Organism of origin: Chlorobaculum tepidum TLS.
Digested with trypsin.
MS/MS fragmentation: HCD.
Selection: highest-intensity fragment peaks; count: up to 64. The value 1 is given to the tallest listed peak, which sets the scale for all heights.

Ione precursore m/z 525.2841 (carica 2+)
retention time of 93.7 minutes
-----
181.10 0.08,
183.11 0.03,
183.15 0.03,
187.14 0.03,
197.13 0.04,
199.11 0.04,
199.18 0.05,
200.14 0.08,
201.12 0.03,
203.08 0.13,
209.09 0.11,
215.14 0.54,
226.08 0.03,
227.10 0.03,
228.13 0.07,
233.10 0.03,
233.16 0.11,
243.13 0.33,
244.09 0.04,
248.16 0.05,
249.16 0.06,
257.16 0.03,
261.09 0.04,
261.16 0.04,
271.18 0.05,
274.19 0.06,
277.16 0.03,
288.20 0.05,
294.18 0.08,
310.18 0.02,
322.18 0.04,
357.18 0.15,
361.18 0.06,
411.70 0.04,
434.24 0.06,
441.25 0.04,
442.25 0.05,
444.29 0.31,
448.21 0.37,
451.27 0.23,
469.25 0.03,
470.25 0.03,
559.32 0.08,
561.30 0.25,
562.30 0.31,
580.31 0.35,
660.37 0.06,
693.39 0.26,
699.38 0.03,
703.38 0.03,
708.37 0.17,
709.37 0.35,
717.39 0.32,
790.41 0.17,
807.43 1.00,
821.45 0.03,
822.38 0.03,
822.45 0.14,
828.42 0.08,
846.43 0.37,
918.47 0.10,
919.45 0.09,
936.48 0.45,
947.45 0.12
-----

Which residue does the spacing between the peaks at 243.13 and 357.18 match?
gap=114.05; residue=asparagine (N); residue mass=114.04

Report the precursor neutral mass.
It comes to 1048.554 Da, via (m/z − 1.00728) × 2.

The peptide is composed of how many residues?
The peptide is 8 residues long.

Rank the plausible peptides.
1. LENLEYLR [secure, 99%]

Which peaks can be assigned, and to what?
y6 at 807.43, a2 at 215.14, y7 at 936.48, y4 at 580.31, b2 at 243.13, y4-H2O at 562.30, y5 at 693.39, y3 at 451.27, y6-NH3 at 790.41, b3 at 357.18, y7-H2O at 918.47, y7-NH3 at 919.45, NL-CO internal at 200.14, NL internal at 228.13, YL-CO internal at 249.16, y3-NH3 at 434.24, y2 at 288.20, y2-NH3 at 271.18, EN internal at 244.09, YL internal at 277.16, EN-H2O internal at 226.08
Probably mixed in: EPIFLSGER/2 at m/z 524.28, with b2 at 227.10, y3 at 361.18, y4 at 448.21, y5 at 561.30, y6 at 708.37, y7 at 821.45